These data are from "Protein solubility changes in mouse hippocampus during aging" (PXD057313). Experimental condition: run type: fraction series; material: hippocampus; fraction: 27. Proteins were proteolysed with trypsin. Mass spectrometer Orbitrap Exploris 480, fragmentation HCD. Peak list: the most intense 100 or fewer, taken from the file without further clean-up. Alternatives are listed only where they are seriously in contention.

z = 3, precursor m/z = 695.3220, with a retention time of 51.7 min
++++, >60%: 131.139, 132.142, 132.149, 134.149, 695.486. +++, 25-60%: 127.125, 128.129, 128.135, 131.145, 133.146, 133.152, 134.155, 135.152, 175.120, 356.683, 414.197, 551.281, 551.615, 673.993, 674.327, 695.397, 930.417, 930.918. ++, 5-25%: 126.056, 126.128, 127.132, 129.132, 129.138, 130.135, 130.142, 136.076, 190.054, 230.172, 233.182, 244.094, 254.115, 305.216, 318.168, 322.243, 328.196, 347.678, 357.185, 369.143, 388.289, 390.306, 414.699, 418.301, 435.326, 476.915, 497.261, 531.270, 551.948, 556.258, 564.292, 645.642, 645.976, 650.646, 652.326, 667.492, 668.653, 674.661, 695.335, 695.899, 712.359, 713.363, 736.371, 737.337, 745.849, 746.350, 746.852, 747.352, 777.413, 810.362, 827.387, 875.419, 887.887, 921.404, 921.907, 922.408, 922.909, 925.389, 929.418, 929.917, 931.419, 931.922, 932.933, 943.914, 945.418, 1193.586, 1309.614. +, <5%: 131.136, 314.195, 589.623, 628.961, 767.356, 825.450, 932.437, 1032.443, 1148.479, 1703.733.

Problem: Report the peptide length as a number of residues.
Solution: Length: 13 residues.

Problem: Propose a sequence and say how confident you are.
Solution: [+42.0106]-M[+15.9949]QDYNK[+304.2071]DDMSYRR (0.90)

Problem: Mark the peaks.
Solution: 131.139 reporter ion | 132.149 reporter ion | 132.142 reporter ion | 134.149 reporter ion | 133.152 reporter ion | 356.683 y5(2+) | 135.152 reporter ion | 133.146 reporter ion | 175.120 y1 | 134.155 reporter ion | 128.135 reporter ion | 131.145 reporter ion | 128.129 reporter ion | 674.327 prec-CH4SO(3+) iso1 | 127.125 reporter ion | 414.197 y6(2+) | 551.281 y10(3+) | 551.615 y10(3+) iso1 | 673.993 prec-CH4SO(3+) | 357.185 y5(2+) iso1 | 126.128 reporter ion | 712.359 y5 | 130.135 reporter ion | 130.142 reporter ion | 127.132 reporter ion | 190.054 b1 | 827.387 y6 | 674.661 prec-CH4SO(3+) iso2 | 564.292 y4-NH3 | 129.132 reporter ion | 129.138 reporter ion | 305.216 whole tag | 369.143 b3-CH4SO | 136.076 immonium Y | 414.699 y6(2+) iso1 | 925.389 y7-NH3 | 810.362 y6-NH3 | 736.371 y9-NH3(2+) | 1193.586 b7-CH4SO | 551.948 y10(3+) iso2 | 875.419 y11-NH3(2+) | 254.115 b2-CH4SO | 777.413 internal NK[+304.2071]DD | 347.678 y5-H2O(2+) | 713.363 y5 iso1 | 589.623 y11(3+) | 314.195 y2-NH3 | 825.450 internal DYNK[+304.2071] | 131.136 reporter ion